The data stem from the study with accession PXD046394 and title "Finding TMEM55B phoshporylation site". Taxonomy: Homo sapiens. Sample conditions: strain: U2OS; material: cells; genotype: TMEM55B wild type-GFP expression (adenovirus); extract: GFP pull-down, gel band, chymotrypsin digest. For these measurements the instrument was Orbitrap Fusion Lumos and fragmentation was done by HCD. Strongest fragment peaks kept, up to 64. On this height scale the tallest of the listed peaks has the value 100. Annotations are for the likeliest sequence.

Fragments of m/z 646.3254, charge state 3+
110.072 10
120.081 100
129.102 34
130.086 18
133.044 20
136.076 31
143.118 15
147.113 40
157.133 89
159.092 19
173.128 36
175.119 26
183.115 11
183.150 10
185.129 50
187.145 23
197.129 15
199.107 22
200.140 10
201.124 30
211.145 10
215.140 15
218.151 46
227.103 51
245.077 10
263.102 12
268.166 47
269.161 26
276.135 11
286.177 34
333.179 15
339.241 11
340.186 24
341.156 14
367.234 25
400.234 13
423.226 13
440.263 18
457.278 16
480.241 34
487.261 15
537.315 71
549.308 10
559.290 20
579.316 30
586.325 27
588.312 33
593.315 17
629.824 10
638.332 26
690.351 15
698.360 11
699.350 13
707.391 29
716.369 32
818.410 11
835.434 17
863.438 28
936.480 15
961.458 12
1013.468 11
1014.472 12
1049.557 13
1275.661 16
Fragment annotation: 120.081 -> F immonium; 133.044 -> C(cam) immonium; 175.119 -> y1; 197.129 -> b2-CH4SO; 268.166 -> b3-CH4SO; 400.234 -> y3; 487.261 -> y4; 559.290 -> b5; 588.312 -> y5; 698.360 -> y6-H2O; 699.350 -> y6-NH3; 716.369 -> y6; 863.438 -> y7; 961.458 -> b8
Proposed sequence: LM[Oxidation]AQVLC[Carbamidomethyl]ELFQTSPQR
Posterior probability: 98%
Chemical formula: C83H137N23O26S2
Calculated mass: 1935.9547 Da
Precursor mass error: -0.1 ppm
Intensity explained: 25%